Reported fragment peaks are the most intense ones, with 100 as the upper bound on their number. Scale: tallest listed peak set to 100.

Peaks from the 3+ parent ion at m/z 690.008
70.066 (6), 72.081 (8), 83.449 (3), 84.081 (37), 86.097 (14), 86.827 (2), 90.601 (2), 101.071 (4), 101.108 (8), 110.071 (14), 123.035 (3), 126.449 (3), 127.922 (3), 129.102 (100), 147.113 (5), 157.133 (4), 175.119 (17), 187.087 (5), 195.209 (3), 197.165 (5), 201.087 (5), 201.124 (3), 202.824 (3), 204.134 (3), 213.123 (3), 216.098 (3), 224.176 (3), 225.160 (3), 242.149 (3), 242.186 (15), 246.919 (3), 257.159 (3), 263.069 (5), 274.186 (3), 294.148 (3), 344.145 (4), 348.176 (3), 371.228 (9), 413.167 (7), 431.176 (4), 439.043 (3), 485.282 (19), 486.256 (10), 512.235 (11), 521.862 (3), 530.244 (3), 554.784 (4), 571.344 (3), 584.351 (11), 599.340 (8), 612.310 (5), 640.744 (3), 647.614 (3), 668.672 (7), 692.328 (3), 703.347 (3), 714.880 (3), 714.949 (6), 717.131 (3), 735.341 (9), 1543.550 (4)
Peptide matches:
#1 KLEDISPSTHNM(+15.99)DVPNVR 99%
Modifications: oxidation on M12; Elemental formula: C86H142N26O31S; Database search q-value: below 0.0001
Ions assigned: Imm-P = 70.066, Imm-V = 72.081, Imm-K-NH3 = 84.081, Imm-L/I = 86.097, a1 = 101.108, Imm-H = 110.071, y1 = 175.119, b2-H2O = 224.176, b2-NH3 = 225.160, b2 = 242.186, y2-NH3 = 257.159, y2 = 274.186, b3 = 371.228, y4 = 485.282, b4 = 486.256, b10 2+ = 554.784, a5 = 571.344, y5 = 584.351, b5 = 599.340, precursor-CH4SO 3+ = 668.672, y13-CH4SO 2+ = 703.347, y13 2+ = 735.341

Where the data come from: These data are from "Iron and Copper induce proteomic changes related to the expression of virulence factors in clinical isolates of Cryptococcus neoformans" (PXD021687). The sample derives from Cryptococcus neoformans VNI. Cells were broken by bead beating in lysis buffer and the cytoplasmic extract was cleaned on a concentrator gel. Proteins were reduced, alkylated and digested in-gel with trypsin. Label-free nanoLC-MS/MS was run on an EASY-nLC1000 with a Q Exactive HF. Recorded for this sample: strain: clinical isolate 2807 (VNI); material: cytoplasmic protein extract of yeast cells; medium: minimal medium. Digestion protease: trypsin. Acquisition was done on Q Exactive HF.